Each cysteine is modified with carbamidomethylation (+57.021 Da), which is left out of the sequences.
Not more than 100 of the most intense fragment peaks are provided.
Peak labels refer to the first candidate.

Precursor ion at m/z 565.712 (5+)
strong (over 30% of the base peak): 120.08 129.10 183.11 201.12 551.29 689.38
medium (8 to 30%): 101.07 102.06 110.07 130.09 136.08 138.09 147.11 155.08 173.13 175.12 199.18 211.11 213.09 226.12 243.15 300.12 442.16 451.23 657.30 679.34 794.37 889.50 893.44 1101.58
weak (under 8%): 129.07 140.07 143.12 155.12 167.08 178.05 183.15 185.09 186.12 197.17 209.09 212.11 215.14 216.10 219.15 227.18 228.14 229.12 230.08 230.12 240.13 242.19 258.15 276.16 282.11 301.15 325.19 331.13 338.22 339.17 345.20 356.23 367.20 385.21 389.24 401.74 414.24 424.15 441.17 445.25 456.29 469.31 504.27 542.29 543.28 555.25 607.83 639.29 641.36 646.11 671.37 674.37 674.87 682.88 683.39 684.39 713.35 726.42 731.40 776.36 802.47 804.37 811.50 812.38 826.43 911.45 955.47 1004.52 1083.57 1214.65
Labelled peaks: 101.07 -> immonium Q, 102.06 -> a1, 129.10 -> y1-H2O, 130.09 -> y1-NH3, 147.11 -> y1, 201.12 -> a2, 211.11 -> b2-H2O, 229.12 -> b2, 258.15 -> y2-H2O, 276.16 -> y2, 282.11 -> internal PDS-H2O, 300.12 -> internal PDS, 301.15 -> internal GKD, 331.13 -> internal TND, 339.17 -> b3-H2O, 345.20 -> y6++, 356.23 -> internal NKL, 389.24 -> y3, 401.74 -> y7++, 414.24 -> internal IGKD, 445.25 -> y8++, 456.29 -> internal KEVV, 469.31 -> internal NKLI, 504.27 -> y4, 542.29 -> y10-H2O++, 551.29 -> y10++, 555.25 -> b5-NH3, 607.83 -> y11++, 671.37 -> y6-H2O, 689.38 -> y6, 802.47 -> y7, 889.50 -> y8, 911.45 -> b8-NH3, 1004.52 -> y9, 1083.57 -> y10-H2O, 1101.58 -> y10
Sequences that fit:
1. EVQTNDLKEVVNKLIPDSIGKDIEK	90%
Mods: none
Monoisotopic mass: 2823.5230 Da
Bond coverage: 11 of 24
Species: Homo sapiens
Neutral mass: 2823.524 Da
Order taken from the database: E1-V2, Q3-L14, G20-K21

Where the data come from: The sample derives from Homo sapiens. Conditions of this sample: material: peripheral blood mononuclear cells; treatment: inflammatory stimulation; extract: nuclear proteins; method: Q Exactive LC-MS/MS. Protease used: trypsin. The fragmentation method was HCD.